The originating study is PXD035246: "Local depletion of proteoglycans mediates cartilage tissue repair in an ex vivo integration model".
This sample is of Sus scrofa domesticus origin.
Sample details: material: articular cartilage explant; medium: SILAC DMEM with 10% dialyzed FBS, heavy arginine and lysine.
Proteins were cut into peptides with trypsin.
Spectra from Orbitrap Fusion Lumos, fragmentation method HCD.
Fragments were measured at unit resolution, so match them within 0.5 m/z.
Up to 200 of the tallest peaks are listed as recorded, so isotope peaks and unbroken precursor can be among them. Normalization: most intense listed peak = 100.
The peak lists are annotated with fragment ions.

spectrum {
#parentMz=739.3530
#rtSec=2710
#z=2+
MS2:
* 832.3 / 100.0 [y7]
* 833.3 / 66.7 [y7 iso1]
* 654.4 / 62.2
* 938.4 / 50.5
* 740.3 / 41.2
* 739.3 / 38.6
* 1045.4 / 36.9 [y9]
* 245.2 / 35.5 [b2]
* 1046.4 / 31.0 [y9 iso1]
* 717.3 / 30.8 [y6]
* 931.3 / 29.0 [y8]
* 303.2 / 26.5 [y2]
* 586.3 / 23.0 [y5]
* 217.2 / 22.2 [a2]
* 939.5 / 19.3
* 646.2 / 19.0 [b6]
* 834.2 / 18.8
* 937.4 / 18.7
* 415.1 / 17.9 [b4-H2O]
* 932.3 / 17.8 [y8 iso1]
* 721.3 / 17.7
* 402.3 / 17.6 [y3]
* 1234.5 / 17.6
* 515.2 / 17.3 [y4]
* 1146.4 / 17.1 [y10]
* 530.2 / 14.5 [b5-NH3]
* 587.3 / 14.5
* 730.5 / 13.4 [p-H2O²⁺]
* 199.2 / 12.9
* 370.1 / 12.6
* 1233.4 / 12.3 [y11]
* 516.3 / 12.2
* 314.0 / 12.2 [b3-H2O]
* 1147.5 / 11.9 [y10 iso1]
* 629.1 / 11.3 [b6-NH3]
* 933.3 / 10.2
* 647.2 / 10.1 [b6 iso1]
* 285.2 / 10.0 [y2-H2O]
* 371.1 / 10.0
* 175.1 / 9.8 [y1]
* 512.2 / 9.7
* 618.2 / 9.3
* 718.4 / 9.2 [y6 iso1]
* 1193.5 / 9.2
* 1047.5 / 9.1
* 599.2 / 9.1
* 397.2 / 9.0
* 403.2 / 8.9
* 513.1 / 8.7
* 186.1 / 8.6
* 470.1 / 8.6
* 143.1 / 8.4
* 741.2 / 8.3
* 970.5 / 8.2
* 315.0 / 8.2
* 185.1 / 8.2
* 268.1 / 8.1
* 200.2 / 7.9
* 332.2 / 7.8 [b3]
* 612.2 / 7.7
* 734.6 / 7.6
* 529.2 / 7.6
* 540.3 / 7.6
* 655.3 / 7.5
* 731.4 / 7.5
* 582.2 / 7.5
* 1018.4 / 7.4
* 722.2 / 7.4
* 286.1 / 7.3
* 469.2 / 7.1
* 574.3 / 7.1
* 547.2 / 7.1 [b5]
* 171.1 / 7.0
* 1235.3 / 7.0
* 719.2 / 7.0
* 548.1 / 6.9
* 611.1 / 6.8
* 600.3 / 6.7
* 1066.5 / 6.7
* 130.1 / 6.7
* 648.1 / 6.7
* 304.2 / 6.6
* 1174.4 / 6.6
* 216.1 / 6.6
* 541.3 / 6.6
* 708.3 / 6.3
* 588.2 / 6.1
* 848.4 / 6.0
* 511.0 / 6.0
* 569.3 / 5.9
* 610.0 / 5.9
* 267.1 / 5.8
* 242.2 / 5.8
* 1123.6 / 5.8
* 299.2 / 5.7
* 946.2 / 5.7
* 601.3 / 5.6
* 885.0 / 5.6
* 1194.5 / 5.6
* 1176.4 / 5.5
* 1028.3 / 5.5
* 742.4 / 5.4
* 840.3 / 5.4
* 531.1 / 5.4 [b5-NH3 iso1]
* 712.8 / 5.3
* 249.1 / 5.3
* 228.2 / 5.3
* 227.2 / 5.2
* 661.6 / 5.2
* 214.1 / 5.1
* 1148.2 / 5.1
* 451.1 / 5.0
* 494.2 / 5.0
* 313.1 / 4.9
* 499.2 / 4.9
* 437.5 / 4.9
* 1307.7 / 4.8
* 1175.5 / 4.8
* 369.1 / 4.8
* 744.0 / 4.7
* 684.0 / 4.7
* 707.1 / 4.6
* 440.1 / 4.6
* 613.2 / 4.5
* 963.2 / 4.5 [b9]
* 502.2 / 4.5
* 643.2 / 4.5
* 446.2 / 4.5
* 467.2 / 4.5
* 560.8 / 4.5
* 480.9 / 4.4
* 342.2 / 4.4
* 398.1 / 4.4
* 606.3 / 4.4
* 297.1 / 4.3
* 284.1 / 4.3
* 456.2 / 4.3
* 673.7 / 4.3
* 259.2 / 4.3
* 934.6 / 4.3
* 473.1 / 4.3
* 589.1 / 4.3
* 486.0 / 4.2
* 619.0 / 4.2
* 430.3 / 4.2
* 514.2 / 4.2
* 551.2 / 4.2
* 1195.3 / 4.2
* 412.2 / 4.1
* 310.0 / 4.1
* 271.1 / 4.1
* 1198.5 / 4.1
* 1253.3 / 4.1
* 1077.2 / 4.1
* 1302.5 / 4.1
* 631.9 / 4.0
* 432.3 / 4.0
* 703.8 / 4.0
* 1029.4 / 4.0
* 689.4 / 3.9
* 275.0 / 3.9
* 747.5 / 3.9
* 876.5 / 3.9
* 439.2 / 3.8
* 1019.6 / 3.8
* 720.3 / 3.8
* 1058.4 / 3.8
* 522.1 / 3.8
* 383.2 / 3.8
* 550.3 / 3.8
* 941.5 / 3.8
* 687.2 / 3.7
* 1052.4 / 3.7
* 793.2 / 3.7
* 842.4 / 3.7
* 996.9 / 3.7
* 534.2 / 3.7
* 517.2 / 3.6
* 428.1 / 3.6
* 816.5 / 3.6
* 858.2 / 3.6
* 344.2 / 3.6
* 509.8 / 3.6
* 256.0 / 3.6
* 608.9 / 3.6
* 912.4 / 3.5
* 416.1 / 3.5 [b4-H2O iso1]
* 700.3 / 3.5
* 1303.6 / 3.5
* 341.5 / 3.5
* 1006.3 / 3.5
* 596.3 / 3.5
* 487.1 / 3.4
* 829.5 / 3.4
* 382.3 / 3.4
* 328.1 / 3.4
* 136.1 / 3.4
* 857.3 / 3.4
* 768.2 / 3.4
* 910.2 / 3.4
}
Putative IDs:
1. DESTNVDMALVQR (0.99)
Formula: C59H100N18O24S | Matched intensity: 36% | Cleavages seen: 11 of 12 | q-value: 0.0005